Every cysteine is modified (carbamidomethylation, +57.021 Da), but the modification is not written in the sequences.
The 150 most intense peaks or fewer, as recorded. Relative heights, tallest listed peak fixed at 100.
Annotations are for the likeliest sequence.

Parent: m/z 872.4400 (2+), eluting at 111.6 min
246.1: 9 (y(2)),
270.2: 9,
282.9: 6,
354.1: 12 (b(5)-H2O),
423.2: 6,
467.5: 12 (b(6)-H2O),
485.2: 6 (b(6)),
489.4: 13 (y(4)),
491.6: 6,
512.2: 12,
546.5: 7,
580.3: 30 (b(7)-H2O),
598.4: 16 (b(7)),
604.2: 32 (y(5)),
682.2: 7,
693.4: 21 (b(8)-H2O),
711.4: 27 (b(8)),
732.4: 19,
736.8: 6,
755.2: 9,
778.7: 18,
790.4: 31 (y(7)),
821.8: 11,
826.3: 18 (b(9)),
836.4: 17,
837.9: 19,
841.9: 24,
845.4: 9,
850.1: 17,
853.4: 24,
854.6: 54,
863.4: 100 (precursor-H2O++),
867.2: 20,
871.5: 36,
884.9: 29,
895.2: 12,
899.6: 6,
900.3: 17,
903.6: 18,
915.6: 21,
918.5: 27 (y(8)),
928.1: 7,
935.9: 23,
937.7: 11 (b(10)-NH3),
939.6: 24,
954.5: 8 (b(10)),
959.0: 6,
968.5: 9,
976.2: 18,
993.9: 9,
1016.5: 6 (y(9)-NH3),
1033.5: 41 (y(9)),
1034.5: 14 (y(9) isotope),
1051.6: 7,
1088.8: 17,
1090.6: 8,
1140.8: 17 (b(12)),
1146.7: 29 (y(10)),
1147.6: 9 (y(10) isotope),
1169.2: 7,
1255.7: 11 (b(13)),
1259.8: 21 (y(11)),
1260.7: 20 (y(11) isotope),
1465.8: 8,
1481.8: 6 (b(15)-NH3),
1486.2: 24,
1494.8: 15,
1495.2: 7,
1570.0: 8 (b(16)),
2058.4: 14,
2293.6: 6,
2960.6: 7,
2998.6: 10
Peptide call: EGGGAILLDQGEDGWAR - 99%
Modifications: none; Formula: C74H114N22O27; Theoretical neutral mass: 1742.8224 Da; Mass error: +24.7 ppm; Explained intensity: 46%; Cleavages seen: 9 of 16; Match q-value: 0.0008; From protein: Cadherin domain-containing protein, DUF4347 (dnm_038860, A0A975BLU0); Protein positions: 4877-4893; Organism: Desulfonema magnum

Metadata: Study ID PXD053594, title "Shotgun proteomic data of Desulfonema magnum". The analysed material came from Desulfonema magnum str. Montpellier. Sample details: material: cells; medium: butyrate; extract: whole-cell lysate, in-solution tryptic digest (shotgun). The proteins underwent trypsin digestion. MS used: Bruker Daltonics amaZon series. Fragment m/z values are accurate only to about 0.5.